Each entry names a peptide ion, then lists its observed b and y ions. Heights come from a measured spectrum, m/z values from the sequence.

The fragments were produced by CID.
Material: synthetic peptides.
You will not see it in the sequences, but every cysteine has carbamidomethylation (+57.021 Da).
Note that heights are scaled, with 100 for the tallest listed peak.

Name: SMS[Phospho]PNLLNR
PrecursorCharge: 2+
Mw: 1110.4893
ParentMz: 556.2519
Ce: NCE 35
masses: [175.119, 219.080, 289.162, 315.190, 363.716, 386.078, 402.246, 447.216, 483.131, 512.736, 515.330, 597.174, 629.373, 710.258, 726.426, 823.342, 893.424, 937.385]
heights: [9.0, 31.0, 35.0, 3.0, 11.0, 34.0, 48.0, 34.0, 11.0, 16.0, 36.0, 11.0, 10.0, 14.0, 100.0, 7.0, 81.0, 5.0]
ann: ["y1", "b2", "y2", "y5++", "y6++", "b3", "y3", "y7++", "b4", "y8++", "y4", "b5", "y5", "b6", "y6", "b7", "y7", "b8"]

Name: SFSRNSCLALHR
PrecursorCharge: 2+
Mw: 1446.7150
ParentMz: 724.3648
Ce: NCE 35
masses: [235.108, 312.178, 322.140, 385.211, 420.177, 425.262, 428.727, 478.241, 485.748, 496.299, 512.237, 563.799, 568.779, 592.284, 607.315, 609.383, 637.309, 679.316, 680.849, 769.414, 839.346, 856.446, 952.431, 970.489, 1023.468, 1136.552, 1273.611]
heights: [4.0, 15.0, 5.0, 3.0, 1.0, 14.0, 2.0, 18.0, 3.0, 21.0, 5.0, 6.0, 4.0, 11.0, 14.0, 19.0, 27.0, 45.0, 17.0, 14.0, 7.0, 30.0, 12.0, 51.0, 32.0, 74.0, 100.0]
ann: ["b2", "y2", "b3", "y6++", "b7++", "y3", "y7++", "b4", "y8++", "y4", "b9++", "y9++", "b10++", "b5", "y10++", "y5", "b11++", "b6", "y11++", "y6", "b7", "y7", "b8", "y8", "b9", "b10", "b11"]

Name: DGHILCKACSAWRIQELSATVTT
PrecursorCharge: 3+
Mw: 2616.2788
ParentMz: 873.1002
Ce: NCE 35
masses: [421.229, 579.298, 692.383, 696.313, 700.316, 702.878, 778.366, 781.912, 821.425, 824.408, 834.909, 861.928, 898.938, 961.494, 963.459, 1020.001, 1041.509, 1055.476, 1063.517, 1098.051, 1099.036, 1142.508, 1149.560, 1154.593, 1199.094, 1249.618]
heights: [1.5, 2.9, 2.9, 1.5, 2.9, 1.5, 5.9, 7.4, 5.9, 11.8, 19.1, 100.0, 8.8, 1.5, 10.3, 35.3, 2.9, 1.5, 19.1, 4.4, 36.8, 1.5, 38.2, 1.5, 85.3, 4.4]
ann: ["y4", "y6", "y7", "b6", "b12++", "y12++", "b13++", "y14++", "y8", "b7", "b14++", "y15++", "b15++", "y17++", "b16++", "b17++", "y18++", "b9", "b18++", "y19++", "b19++", "b10", "b20++", "y20++", "b21++", "b22++"]

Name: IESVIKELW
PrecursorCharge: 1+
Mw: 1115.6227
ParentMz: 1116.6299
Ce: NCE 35
masses: [429.234, 542.318, 670.413, 799.456, 874.503, 912.540]
heights: [6.0, 9.0, 78.0, 29.0, 15.0, 100.0]
ann: ["b4", "b5", "b6", "b7", "y7", "b8"]

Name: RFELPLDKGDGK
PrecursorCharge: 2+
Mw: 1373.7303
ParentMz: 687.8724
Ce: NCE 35
masses: [204.134, 304.177, 319.161, 376.183, 415.224, 433.219, 436.237, 471.766, 500.285, 504.278, 528.795, 536.288, 546.303, 586.309, 609.822, 614.820, 619.305, 643.356, 732.389, 756.440, 829.441, 871.467, 942.525, 999.562, 1056.584, 1071.568, 1171.611, 1218.636, 1228.632]
heights: [6.0, 3.0, 3.0, 25.0, 3.0, 22.0, 1.0, 2.0, 1.0, 53.0, 7.0, 2.0, 33.0, 50.0, 10.0, 13.0, 8.0, 15.0, 2.0, 18.0, 18.0, 100.0, 16.0, 27.0, 8.0, 3.0, 33.0, 4.0, 13.0]
ann: ["y2", "b2", "y3", "y4", "y8++", "b3", "b7++", "y9++", "b8++", "y5", "b9++", "y10++", "b4", "b10++", "y11++", "b11++", "y6", "b5", "y7", "b6", "y8", "b7", "y9", "b8", "b9", "y10", "b10", "y11", "b11"]

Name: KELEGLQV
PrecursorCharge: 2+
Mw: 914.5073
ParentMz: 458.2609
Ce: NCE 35
masses: [246.145, 258.145, 335.692, 359.229, 371.229, 399.721, 416.250, 500.271, 545.293, 557.293, 658.377, 670.377, 798.436]
heights: [33.0, 2.0, 12.0, 4.0, 20.0, 80.0, 18.0, 37.0, 12.0, 8.0, 4.0, 86.0, 100.0]
ann: ["y2", "b2", "b6++", "y3", "b3", "b7++", "y4", "b4", "y5", "b5", "y6", "b6", "b7"]

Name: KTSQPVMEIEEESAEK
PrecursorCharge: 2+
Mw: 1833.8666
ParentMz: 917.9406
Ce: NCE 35
masses: [276.155, 317.182, 347.193, 434.225, 445.241, 507.768, 563.267, 572.289, 597.763, 636.811, 641.362, 692.310, 695.824, 744.848, 759.853, 772.402, 803.369, 821.352, 844.888, 853.893, 901.445, 934.436, 1014.529, 1063.479, 1143.571, 1194.519, 1272.614, 1293.588, 1390.641, 1401.657, 1488.689, 1518.699, 1559.726, 1605.731, 1688.768, 1706.779]
heights: [2.0, 1.0, 4.0, 13.0, 6.0, 1.0, 10.0, 2.0, 2.0, 1.0, 8.0, 12.0, 13.0, 4.0, 4.0, 10.0, 4.0, 16.0, 6.0, 10.0, 12.0, 15.0, 9.0, 21.0, 10.0, 25.0, 9.0, 7.0, 100.0, 13.0, 3.0, 3.0, 9.0, 16.0, 8.0, 12.0]
ann: ["y2", "b3", "y3", "y4", "b4", "b9++", "y5", "b10++", "y10++", "b11++", "b6", "y6", "y12++", "b13++", "y13++", "b7", "y14++", "y7", "b15++", "y15++", "b8", "y8", "b9", "y9", "b10", "y10", "b11", "y11", "y12", "b12", "b13", "y13", "b14", "y14", "b15", "y15"]

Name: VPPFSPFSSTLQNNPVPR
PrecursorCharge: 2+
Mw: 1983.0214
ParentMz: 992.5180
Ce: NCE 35
masses: [441.250, 468.293, 528.282, 582.336, 696.379, 728.881, 772.403, 824.437, 859.435, 894.457, 937.521, 942.984, 946.467, 1038.569, 1125.601, 1160.599, 1212.633, 1288.657, 1359.702, 1402.700, 1456.754, 1516.743, 1543.786, 1690.855, 1712.864, 1787.907]
heights: [1.0, 5.0, 5.0, 3.0, 5.0, 4.0, 4.0, 6.0, 2.0, 18.0, 6.0, 100.0, 2.0, 4.0, 6.0, 3.0, 5.0, 2.0, 2.0, 2.0, 28.0, 2.0, 7.0, 1.0, 3.0, 13.0]
ann: ["b4", "y4", "b5", "y5", "y6", "y13++", "b7", "y7", "b8", "y16++", "y8", "y17++", "b9", "y9", "y10", "b11", "y11", "b12", "y12", "b13", "y13", "b14", "y14", "y15", "b16", "y16"]

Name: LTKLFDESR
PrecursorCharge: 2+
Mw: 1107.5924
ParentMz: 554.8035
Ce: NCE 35
masses: [175.119, 215.139, 262.151, 343.234, 391.194, 447.738, 456.318, 498.261, 506.221, 603.386, 653.289, 718.413, 766.373, 847.456, 894.468, 934.488]
heights: [2.0, 4.0, 32.0, 13.0, 66.0, 100.0, 38.0, 33.0, 19.0, 8.0, 97.0, 52.0, 92.0, 18.0, 19.0, 1.0]
ann: ["y1", "b2", "y2", "b3", "y3", "y7++", "b4", "y8++", "y4", "b5", "y5", "b6", "y6", "b7", "y7", "b8"]

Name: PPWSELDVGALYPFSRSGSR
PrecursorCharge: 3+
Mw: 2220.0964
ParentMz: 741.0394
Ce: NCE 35
masses: [381.192, 406.204, 447.233, 468.224, 528.765, 562.306, 585.307, 597.267, 620.825, 649.338, 698.870, 710.351, 756.384, 796.406, 812.926, 825.378, 877.447, 893.459, 908.457, 920.963, 924.446, 951.973, 980.484, 981.468, 1014.003, 1024.000, 1052.505, 1056.522, 1062.529, 1165.589, 1240.643]
heights: [2.0, 2.0, 8.0, 6.0, 5.0, 1.0, 7.0, 5.0, 4.0, 29.0, 61.0, 13.0, 21.0, 2.0, 33.0, 24.0, 30.0, 8.0, 4.0, 100.0, 4.0, 1.0, 6.0, 8.0, 64.0, 3.0, 6.0, 3.0, 51.0, 4.0, 2.0]
ann: ["b3", "y4", "y8++", "b4", "y9++", "y5", "y10++", "b5", "y11++", "y6", "y13++", "b6", "y14++", "y7", "y15++", "b7", "y16++", "y8", "b16++", "y17++", "b8", "b17++", "b18++", "b9", "y18++", "b19++", "b10", "y9", "y19++", "b11", "y11"]